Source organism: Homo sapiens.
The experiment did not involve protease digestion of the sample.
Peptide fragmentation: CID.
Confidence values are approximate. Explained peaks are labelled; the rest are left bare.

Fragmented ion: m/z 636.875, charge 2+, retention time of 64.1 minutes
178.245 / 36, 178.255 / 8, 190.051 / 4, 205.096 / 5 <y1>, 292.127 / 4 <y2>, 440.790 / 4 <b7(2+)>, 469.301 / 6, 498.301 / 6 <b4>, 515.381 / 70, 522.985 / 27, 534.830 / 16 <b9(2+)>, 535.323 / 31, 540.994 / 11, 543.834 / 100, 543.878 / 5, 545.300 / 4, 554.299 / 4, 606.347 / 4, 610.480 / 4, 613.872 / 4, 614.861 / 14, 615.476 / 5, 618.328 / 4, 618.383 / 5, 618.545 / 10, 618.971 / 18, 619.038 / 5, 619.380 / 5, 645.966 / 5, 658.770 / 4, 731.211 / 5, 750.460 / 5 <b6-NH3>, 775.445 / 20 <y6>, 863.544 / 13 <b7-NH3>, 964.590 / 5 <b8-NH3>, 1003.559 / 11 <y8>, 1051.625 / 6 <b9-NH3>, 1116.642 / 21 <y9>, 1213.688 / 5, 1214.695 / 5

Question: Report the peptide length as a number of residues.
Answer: Number of residues: 10.

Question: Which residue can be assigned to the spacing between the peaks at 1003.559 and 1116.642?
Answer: Between the peaks lies a gap of 113.083, matching leucine or isoleucine (L/I), for which the residue mass is 113.084.

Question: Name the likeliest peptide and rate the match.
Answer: RLVERILTSW (99%)

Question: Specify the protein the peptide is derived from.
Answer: Serine/threonine-protein phosphatase 6 regulatory subunit 1 (PPP6R1, Q9UPN7), residues 438 to 447.

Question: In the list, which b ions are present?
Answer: b4, b7 and b9.

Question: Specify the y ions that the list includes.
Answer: y1, y2, y6, y8 and y9.